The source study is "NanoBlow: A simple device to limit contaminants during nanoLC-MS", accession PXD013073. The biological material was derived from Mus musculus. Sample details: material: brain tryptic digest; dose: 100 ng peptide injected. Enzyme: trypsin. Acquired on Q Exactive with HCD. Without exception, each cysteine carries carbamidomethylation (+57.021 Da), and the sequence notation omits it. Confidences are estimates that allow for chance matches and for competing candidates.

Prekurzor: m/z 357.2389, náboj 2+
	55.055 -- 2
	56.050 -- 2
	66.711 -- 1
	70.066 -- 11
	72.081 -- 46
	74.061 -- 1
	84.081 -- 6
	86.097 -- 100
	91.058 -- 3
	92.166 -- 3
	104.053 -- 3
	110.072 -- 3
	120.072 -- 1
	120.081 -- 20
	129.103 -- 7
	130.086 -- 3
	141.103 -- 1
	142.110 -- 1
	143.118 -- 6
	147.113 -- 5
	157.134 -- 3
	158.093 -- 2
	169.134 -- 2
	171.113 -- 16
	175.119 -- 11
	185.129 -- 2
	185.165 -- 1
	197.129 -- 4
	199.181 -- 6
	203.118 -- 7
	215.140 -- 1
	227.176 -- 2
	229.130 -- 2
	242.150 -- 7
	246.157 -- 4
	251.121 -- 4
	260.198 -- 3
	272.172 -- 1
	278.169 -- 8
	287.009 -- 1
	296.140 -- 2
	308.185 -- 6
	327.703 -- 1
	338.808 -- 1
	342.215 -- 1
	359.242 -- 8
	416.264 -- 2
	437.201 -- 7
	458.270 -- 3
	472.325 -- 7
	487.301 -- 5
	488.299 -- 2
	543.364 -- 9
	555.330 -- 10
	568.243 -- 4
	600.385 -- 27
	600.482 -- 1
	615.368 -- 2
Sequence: LGALLAR
Confidence in the match: secure, 98%
Formula: C32H60N10O8
Monoisotopic mass: 712.4596 Da
Precursor mass error: +5.2 ppm
Matched intensity: 51%
Cleavages seen: 6 of 6
Stretches of unproven order: none
Assignments:
	55.055 -- 2 ?
	56.050 -- 2 ?
	66.711 -- 1 ?
	70.066 -- 11 ?
	72.081 -- 46 ?
	74.061 -- 1 ?
	84.081 -- 6 ?
	86.097 -- 100 L/I immonium
	91.058 -- 3 ?
	92.166 -- 3 ?
	104.053 -- 3 ?
	110.072 -- 3 ?
	120.072 -- 1 ?
	120.081 -- 20 ?
	129.103 -- 7 ?
	130.086 -- 3 ?
	141.103 -- 1 ?
	142.110 -- 1 ?
	143.118 -- 6 a2
	147.113 -- 5 ?
	157.134 -- 3 internal AL-CO
	158.093 -- 2 y1-NH3
	169.134 -- 2 ?
	171.113 -- 16 b2
	175.119 -- 11 y1
	185.129 -- 2 internal AL
	185.165 -- 1 ?
	197.129 -- 4 ?
	199.181 -- 6 internal LL-CO
	203.118 -- 7 ?
	215.140 -- 1 ?
	227.176 -- 2 internal LL
	229.130 -- 2 y2-NH3
	242.150 -- 7 b3
	246.157 -- 4 y2
	251.121 -- 4 ?
	260.198 -- 3 ?
	272.172 -- 1 ?
	278.169 -- 8 ?
	287.009 -- 1 ?
	296.140 -- 2 ?
	308.185 -- 6 ?
	327.703 -- 1 ?
	338.808 -- 1 ?
	342.215 -- 1 y3-NH3
	359.242 -- 8 y3
	416.264 -- 2 ?
	437.201 -- 7 ?
	458.270 -- 3 ?
	472.325 -- 7 y4
	487.301 -- 5 ?
	488.299 -- 2 ?
	543.364 -- 9 y5
	555.330 -- 10 ?
	568.243 -- 4 ?
	600.385 -- 27 y6
	600.482 -- 1 ?
	615.368 -- 2 ?